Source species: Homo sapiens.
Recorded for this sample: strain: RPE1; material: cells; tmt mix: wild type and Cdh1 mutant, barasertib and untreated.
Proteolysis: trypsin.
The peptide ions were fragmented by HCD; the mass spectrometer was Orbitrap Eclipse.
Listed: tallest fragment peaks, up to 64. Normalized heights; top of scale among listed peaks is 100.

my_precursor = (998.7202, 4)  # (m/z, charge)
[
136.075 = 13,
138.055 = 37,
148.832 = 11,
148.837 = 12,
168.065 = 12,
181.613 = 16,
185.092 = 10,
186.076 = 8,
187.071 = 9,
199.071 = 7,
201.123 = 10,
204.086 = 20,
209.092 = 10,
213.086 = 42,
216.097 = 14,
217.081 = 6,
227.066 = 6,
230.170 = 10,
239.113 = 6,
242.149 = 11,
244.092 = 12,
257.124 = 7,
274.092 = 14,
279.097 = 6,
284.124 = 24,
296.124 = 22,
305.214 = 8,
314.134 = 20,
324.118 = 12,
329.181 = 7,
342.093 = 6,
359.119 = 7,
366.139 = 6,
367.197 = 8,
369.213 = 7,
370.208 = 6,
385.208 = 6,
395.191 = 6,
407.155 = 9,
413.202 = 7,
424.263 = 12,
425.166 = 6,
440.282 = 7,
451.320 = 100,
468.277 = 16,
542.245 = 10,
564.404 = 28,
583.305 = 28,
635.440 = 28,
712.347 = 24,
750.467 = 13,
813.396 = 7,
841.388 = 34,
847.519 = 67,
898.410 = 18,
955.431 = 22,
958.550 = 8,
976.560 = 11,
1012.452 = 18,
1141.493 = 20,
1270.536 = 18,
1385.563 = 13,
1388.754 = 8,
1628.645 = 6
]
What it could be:
1) (tmtpro)-YDEEGGGEEDQDYDLSQLQQPDTVEPDAIK(tmtpro) 0.99
Modifications: a TMTpro tag on the N-terminus and a TMTpro tag on K30 | Elemental formula: C158[13C]14H261N37[15N]4O67 | Calculated mass: 3990.8628 Da | Error: -2.8 ppm | Explained intensity: 78% | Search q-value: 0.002 | Taxon: Homo sapiens | Neutral mass: 3990.852 Da | Order not fixed by the main ion series: Q11-D12, Y13-Q20, P21-V24
Ions assigned: 451.320: y1, 847.519: y5, 213.086: PD internal, 841.388: b4, 635.440: y3, 564.404: y2, 583.305: b2, 284.124: PDA internal, 712.347: b3, 955.431: b6, 296.124: PDT-H2O internal, 314.134: PDT internal, 1141.493: b8, 1270.536: b9, 1012.452: b7, 898.410: b5, 468.277: b1, 216.097: SQ internal, 1385.563: b10, 136.075: imm(Y), 750.467: y4, 244.092: DQ internal, 424.263: y5^2+, 976.560: y6, 242.149: QL internal, 185.092: PD-CO internal, 542.245: PDTVE internal, 201.123: LS internal, 187.071: EG internal, 407.155: QDY internal, 305.214: tag ion, 958.550: y6-H2O, 1388.754: y10, 257.124: QQ internal, 413.202: PDTV internal, 359.119: DQD internal, 199.071: DT-H2O internal, 813.396: a4, 329.181: LSQ internal, 440.282: a1, 1628.645: b12, 370.208: QLQ internal, 279.097: DY internal, 217.081: DT internal